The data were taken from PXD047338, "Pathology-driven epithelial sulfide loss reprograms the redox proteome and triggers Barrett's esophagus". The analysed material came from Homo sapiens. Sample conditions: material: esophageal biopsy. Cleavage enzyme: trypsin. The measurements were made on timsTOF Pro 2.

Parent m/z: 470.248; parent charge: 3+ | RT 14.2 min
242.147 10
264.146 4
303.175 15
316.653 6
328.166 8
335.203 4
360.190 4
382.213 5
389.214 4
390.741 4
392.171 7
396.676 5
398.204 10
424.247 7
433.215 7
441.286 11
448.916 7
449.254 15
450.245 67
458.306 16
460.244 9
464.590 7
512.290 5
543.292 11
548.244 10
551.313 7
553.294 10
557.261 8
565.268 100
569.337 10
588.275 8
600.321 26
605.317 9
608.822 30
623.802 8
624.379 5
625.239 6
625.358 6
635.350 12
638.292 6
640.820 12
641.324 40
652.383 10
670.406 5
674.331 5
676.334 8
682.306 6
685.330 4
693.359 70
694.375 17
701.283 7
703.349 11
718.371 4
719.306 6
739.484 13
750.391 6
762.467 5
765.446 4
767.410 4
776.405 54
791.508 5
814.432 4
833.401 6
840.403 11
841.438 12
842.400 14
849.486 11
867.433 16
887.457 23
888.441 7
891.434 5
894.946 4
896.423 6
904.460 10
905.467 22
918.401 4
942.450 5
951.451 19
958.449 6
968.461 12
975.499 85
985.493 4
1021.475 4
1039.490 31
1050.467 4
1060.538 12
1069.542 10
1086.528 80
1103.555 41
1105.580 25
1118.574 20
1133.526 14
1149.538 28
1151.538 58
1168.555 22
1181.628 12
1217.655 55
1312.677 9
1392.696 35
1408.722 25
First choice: KLQAQM(ox)KDFQR (99%)
Mods: oxidation on M6
Formula: C60H101N19O18S
Monoisotopic mass: 1407.7293 Da
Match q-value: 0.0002
Precursor neutral mass: 1407.722 Da
Residues whose order the peaks leave open: L2-Q3, Q10-R11
Peak assignments: 303.18 -> y2+, 424.25 -> b4-NH3+, 433.22 -> y3-NH3+, 441.29 -> b4+, 448.92 -> parent-CH4SO+++, 450.25 -> y3+, 548.24 -> y4-NH3+, 565.27 -> y4+, 569.34 -> b5+, 608.82 -> y10-CH4SO++, 640.82 -> y10++, 676.33 -> y5-NH3+, 693.36 -> y5+, 776.41 -> y6-CH4SO+, 840.40 -> y6+, 904.46 -> y7-CH4SO+, 942.45 -> b8-NH3+, 968.46 -> y7+, 975.50 -> y8-CH4SO+, 1021.48 -> y8-H2O+, 1039.49 -> y8+, 1103.56 -> y9-CH4SO+, 1149.54 -> y9-H2O+, 1408.72 -> parent+